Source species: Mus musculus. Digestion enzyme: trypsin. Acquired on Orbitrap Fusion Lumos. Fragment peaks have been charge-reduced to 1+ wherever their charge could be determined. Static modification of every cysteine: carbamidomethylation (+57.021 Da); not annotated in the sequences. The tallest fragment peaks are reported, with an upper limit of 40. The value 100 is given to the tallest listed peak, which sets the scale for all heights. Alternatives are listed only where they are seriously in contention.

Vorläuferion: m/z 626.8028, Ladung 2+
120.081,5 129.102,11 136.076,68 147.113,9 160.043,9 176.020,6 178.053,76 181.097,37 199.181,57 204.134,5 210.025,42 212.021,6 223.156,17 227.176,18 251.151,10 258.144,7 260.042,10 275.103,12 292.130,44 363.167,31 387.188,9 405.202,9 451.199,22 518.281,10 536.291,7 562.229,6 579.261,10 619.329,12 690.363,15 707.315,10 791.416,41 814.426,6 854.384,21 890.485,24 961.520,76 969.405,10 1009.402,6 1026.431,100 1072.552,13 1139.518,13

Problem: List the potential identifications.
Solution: LLGDFQQSCGK
Estimated confidence: 0.99

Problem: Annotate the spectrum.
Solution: y1 = 147.113; y2 = 204.134; y4 = 451.199; y5 = 579.261; y6 = 707.315; y7 = 854.384; y8 = 969.405; y9 = 1026.431; y10 = 1139.518; b2 = 227.176; y1-H2O = 129.102; y5-NH3 = 562.229; y9-NH3 = 1009.402; a2 = 199.181; immonium F = 120.081

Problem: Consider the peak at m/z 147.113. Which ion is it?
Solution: That peak, m/z 147.113, is y1: the last residue (K), charge 1+.